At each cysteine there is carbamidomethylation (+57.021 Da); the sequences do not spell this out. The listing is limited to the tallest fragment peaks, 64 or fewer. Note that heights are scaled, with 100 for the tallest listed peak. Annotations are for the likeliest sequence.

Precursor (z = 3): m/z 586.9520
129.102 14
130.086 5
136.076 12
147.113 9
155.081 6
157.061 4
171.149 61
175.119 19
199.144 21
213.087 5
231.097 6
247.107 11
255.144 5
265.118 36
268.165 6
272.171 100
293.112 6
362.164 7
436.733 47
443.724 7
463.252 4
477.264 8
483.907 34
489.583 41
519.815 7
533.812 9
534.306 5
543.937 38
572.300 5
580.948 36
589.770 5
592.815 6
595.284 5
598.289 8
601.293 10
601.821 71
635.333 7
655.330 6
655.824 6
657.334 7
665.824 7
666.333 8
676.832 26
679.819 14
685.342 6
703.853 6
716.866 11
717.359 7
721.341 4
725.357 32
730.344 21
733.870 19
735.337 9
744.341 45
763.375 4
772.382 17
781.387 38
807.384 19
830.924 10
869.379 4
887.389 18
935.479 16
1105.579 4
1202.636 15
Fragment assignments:
- y1, 175.119
- y2, 272.171
- y7++, 436.733
- y9++, 572.300
- y11++, 685.342
- y12++, 733.870
- y12+++, 489.583
- y13+++, 543.937
- b2, 293.112
- b7, 887.389
- b11++, 679.819
- b12++, 744.341
- y2-NH3, 255.144
- y11-NH3++, 676.832
- y12-NH3++, 725.357
- b7-H2O, 869.379
- b12-H2O++, 735.337
- a2, 265.118
- precursor-H2O+++, 580.948
- int(PPERD), 595.284
- immonium Y, 136.076
ID: EYPPERDVSREEPR (confident)
Modified residues: none | Calculated monoisotopic mass: 1757.8333 Da | Precursor mass error: +0.5 ppm | Share of listed intensity explained: 49% | Cleavages seen: 8 of 13 | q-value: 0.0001 | Observed mass: 1757.834 Da
Another precursor seems to contribute: VVETEPGIKGDTATGGTK/3 at m/z 587.31, with y1 147.113, b2 199.144, y5 463.252, y7 635.333, b6 655.330, y9 807.384, y10 935.479, y12 1105.579, y13 1202.636

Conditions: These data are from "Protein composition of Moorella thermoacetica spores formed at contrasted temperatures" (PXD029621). The sample was prepared from Moorella thermoacetica ATCC 39073. The sample: strain: ATCC 39073; material: spores; treatment: sporulation at 55 °C; medium: meat liver agar; extract: total spore protein extract. Proteins were subjected to digestion with trypsin. Recorded with HCD fragmentation (instrument: Exactive Plus).